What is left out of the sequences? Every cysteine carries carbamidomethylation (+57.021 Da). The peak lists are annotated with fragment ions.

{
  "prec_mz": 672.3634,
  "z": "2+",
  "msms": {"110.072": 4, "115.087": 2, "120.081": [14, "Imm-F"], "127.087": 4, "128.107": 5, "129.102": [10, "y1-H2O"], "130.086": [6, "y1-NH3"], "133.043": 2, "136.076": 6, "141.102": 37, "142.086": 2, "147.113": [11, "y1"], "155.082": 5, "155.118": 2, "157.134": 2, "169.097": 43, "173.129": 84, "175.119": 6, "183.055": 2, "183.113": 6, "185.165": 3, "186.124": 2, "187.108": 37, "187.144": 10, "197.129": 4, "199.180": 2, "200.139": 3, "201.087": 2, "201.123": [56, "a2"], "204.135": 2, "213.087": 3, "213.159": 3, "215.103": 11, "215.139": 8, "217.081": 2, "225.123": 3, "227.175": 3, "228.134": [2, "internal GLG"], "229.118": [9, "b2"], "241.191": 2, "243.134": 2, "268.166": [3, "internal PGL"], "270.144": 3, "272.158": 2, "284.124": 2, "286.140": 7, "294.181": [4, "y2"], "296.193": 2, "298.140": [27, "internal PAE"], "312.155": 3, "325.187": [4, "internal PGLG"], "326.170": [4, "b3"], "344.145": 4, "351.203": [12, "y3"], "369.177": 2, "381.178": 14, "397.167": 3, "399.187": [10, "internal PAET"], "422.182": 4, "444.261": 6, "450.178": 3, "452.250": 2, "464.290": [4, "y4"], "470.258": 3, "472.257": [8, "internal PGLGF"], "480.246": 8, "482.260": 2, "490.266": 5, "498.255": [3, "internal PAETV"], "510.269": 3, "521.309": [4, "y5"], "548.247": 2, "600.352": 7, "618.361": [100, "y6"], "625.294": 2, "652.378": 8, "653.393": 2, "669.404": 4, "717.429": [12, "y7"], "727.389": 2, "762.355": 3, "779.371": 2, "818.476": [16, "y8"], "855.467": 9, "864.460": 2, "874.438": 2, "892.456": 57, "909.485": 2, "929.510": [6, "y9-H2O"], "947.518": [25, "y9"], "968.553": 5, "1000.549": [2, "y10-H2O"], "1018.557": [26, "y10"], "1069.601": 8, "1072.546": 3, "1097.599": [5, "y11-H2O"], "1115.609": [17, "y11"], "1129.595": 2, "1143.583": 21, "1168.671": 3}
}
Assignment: DLPAETVPGLGFK
Conf.: confident, 99%
Calculated monoisotopic mass: 1342.7133 Da
Explained intensity: 43%
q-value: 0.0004
Protein: Uncharacterized protein LOC118281004 (LOC118281004, A0A9R0F2C3)
Position in protein: 124-136
Protein's organism: Spodoptera frugiperda
Neutral mass: 1342.712 Da
Stretches of unproven order: D1-L2

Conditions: Species listed for the study: Spodoptera frugiperda and Trichoplusia ni. Sample details: strain: Sf21; material: cells; extract: tryptic peptides, high pH reversed-phase prefractionated; method: MaxQuant Andromeda peak list, HCD FTMS. The sample was digested using trypsin. The software merged each recognised isotope cluster into one peak at charge 1.